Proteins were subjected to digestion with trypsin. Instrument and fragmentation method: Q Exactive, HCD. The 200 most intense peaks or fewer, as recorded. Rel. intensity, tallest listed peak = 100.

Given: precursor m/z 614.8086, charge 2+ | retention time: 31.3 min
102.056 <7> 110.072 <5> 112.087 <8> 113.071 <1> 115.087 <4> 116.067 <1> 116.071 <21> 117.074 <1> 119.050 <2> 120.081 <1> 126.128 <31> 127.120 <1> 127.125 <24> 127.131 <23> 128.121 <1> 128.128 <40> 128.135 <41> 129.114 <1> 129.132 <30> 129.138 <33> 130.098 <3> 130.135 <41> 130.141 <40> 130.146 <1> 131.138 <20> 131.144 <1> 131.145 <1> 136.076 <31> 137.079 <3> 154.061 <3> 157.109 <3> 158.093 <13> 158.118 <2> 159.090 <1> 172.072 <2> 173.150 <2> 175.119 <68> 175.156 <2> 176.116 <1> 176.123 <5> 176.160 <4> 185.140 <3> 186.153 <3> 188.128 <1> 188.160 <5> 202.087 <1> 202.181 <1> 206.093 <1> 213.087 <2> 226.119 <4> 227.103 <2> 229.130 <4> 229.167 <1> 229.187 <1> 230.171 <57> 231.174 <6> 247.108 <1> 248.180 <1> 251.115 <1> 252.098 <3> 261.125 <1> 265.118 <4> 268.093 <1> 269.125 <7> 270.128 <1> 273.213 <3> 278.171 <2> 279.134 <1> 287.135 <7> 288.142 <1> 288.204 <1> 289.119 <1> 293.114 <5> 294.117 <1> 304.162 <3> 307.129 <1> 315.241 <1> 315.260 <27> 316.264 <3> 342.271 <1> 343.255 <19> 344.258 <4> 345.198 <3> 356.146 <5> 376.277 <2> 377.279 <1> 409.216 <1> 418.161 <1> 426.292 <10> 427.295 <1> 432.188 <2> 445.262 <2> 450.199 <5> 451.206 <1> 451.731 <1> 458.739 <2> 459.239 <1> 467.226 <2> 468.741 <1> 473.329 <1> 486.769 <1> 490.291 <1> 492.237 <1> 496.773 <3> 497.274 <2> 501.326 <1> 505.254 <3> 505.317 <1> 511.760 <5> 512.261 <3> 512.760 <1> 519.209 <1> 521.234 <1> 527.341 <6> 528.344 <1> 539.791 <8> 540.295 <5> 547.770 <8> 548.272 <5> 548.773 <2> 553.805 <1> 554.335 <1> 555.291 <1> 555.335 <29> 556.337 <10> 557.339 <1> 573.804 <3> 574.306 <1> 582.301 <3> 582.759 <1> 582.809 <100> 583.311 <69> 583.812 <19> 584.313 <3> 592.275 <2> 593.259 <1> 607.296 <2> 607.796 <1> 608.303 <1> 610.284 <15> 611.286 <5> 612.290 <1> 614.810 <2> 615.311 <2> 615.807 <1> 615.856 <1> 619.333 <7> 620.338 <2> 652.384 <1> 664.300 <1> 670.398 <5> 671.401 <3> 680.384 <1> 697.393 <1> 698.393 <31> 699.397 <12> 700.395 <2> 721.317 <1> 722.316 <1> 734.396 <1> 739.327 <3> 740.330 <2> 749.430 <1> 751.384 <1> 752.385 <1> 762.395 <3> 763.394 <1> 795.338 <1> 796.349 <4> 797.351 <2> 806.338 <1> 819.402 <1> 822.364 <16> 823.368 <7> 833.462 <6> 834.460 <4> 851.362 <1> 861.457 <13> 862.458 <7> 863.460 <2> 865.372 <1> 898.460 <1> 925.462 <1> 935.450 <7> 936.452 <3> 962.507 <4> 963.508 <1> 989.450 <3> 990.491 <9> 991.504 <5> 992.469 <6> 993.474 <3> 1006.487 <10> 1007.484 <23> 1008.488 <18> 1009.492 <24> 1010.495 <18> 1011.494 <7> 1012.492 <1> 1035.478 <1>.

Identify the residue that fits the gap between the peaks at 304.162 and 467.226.
The spacing of 163.064 matches tyrosine (Y), whose residue mass is 163.063.

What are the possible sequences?
- (+229.16)-LM(+15.99)EE(+14.02)YER [good, 90%]

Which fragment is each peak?
| m/z | ion |
|---|---|
| 175.119 | y1 |
| 304.162 | y2 |
| 467.226 | y3 |
| 610.284 | y4 |
| 739.327 | y5 |
| 343.255 | b1 |
| 490.291 | b2 |
| 619.333 | b3 |
| 762.395 | b4 |
| 925.462 | b5 |
| 157.109 | y1-18 |
| 158.093 | y1-17 |
| 287.135 | y2-17 |
| 450.199 | y3-17 |
| 592.275 | y4-18 |
| 593.259 | y4-17 |
| 721.317 | y5-18 |
| 822.364 | y6-64 |
| 426.292 | b2-64 |
| 555.335 | b3-64 |
| 698.393 | b4-64 |
| 861.457 | b5-64 |
| 315.260 | a1 |
| 734.396 | a4 |
| 582.809 | prec-64^2+ |
| 614.810 | prec^2+ |
| 102.056 | imm. E |
| 112.087 | imm. R-17 |
| 129.114 | imm. R |
| 136.076 | imm. Y |
| 230.171 | tag ion |
| 126.128 | reporter |
| 127.120 | reporter |
| 127.125 | reporter |
| 127.131 | reporter |
| 128.121 | reporter |
| 128.128 | reporter |
| 128.135 | reporter |
| 129.132 | reporter |
| 129.138 | reporter |
| 130.135 | reporter |
| 130.141 | reporter |
| 130.146 | reporter |
| 131.138 | reporter |
| 131.144 | reporter |
| 131.145 | reporter |
| 137.079 | imm. Y iso1 |
| 176.123 | y1 iso1 |
| 231.174 | tag ion iso1 |
| 316.264 | a1 iso1 |
| 344.258 | b1 iso1 |
| 427.295 | b2-64 iso1 |
| 451.206 | y3-17 iso1 |
| 556.337 | b3-64 iso1 |
| 557.339 | b3-64 iso2 |
| 583.311 | prec-64^2+ iso1 |
| 583.812 | prec-64^2+ iso2 |
| 584.313 | prec-64^2+ iso3 |
| 611.286 | y4 iso1 |
| 612.290 | y4 iso2 |
| 615.311 | prec^2+ iso1 |
| 615.807 | prec^2+ iso2 |
| 620.338 | b3 iso1 |
| 699.397 | b4-64 iso1 |
| 700.395 | b4-64 iso2 |
| 722.316 | y5-18 iso1 |
| 740.330 | y5 iso1 |
| 763.394 | b4 iso1 |
| 823.368 | y6-64 iso1 |
| 862.458 | b5-64 iso1 |
| 863.460 | b5-64 iso2 |

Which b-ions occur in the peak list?
b1, b2, b3, b4 and b5.

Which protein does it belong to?
Alpha-actinin-2 (Actn2, Q9JI91), residues 282 to 288.